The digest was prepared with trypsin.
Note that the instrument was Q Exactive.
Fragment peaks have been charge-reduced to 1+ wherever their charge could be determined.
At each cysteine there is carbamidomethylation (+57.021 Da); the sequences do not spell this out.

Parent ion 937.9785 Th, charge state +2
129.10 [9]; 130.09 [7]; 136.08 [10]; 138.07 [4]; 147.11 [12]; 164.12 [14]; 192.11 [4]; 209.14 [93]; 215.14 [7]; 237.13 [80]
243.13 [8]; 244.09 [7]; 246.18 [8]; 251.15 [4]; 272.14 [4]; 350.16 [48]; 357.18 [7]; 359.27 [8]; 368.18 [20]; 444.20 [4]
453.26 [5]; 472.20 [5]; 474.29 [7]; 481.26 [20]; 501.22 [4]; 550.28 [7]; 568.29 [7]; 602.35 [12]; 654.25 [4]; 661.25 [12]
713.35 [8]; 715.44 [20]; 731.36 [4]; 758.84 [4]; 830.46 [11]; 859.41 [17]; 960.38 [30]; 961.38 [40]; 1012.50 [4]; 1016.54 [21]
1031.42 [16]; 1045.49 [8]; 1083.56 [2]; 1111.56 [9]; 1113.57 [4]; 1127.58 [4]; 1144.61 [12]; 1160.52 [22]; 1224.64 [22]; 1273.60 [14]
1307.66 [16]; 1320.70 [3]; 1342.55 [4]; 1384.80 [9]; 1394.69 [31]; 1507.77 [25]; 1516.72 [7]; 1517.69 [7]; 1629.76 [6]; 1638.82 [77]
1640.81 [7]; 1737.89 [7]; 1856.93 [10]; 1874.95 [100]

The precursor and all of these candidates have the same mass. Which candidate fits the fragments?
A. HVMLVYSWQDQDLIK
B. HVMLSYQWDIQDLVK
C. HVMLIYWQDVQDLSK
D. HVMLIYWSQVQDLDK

Chosen: B (HVMLSYQWDIQDLVK). How many b and y ions does each candidate match? 8 for A, 25 for B, 8 for C and 8 for D.

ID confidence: firm
Assigned peaks: y1 = 147.11, y2 = 246.18, y3 = 359.27, y4 = 474.29, y5 = 602.35, y6 = 715.44, y7 = 830.46, y8 = 1016.54, y9 = 1144.61, y10 = 1307.66, y11 = 1394.69, y12 = 1507.77, y13 = 1638.82, y14 = 1737.89, b2 = 237.13, b3 = 368.18, b4 = 481.26, b5 = 568.29, b6 = 731.36, b7 = 859.41, b8 = 1045.49, b9 = 1160.52, b10 = 1273.60, b12++ = 758.84, b13 = 1629.76, y1-H2O = 129.10, y1-NH3 = 130.09, y9-NH3 = 1127.58, b3-H2O = 350.16, b5-H2O = 550.28, b6-H2O = 713.35, a2 = 209.14, a4 = 453.26, precursor = 1874.95, internal-QD = 244.09, internal-DIQ = 357.18, internal-DIQD = 472.20, imm. Y = 136.08